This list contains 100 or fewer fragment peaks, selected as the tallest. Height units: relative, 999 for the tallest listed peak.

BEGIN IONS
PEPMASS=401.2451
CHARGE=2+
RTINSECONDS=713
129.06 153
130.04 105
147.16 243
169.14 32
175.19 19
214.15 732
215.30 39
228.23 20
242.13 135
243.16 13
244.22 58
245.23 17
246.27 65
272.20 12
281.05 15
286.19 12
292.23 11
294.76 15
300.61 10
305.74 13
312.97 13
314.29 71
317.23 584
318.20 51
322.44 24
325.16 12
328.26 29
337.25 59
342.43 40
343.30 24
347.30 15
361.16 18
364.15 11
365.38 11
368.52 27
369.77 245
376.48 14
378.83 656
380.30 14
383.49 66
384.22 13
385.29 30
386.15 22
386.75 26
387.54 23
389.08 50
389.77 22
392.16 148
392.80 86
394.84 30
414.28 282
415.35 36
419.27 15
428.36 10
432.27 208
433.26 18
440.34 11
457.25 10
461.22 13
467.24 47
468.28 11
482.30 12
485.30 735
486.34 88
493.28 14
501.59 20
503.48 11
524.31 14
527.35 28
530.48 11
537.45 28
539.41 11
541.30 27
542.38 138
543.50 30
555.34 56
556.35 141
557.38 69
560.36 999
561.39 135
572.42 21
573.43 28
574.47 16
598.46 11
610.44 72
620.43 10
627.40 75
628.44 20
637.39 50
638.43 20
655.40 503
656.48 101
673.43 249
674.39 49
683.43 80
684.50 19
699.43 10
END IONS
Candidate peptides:
1) [Carbamidomethyl]-ALKDAVK (90%)
Mods: carbamidomethylation on the N-terminus
Monoisotopic mass: 800.4756 Da
Precursor mass error: +0.1 ppm
Matched intensity: 70%
Cleavages seen: 6 of 6
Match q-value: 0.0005
Species: Staphylococcus aureus
Precursor neutral mass: 800.476 Da
Order not fixed by the main ion series: none
Peak identities: 129.06 = b1, 147.16 = y1, 214.15 = a2, 242.13 = b2, 246.27 = y2, 317.23 = y3, 337.25 = y6++, 392.16 = p-H2O++, 414.28 = y4-H2O, 415.35 = y4-H2O isotope, 432.27 = y4, 433.26 = y4 isotope, 467.24 = b4-H2O, 485.30 = b4, 486.34 = b4 isotope, 542.38 = y5-H2O, 543.50 = y5-H2O isotope, 556.35 = b5, 557.38 = b5 isotope, 560.36 = y5, 561.39 = y5 isotope, 627.40 = a6, 637.39 = b6-H2O, 655.40 = b6, 656.48 = b6 isotope, 673.43 = y6, 674.39 = y6 isotope

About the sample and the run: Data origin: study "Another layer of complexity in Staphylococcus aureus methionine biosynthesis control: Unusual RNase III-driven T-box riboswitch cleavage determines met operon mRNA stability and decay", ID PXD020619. Source species: Staphylococcus aureus subsp. aureus str. Newman. Conditions of this sample: strain: Newman; material: cells; medium: chemically defined medium without methionine; treatment: methionine addition after methionine deprivation; dose: 10 mM methionine; time: 60 min after methionine addition; method: Orbitrap Elite, label-free. Digestion was done with trypsin. Dissociation method: CID. MS2 resolution: low (0.5 m/z tolerance).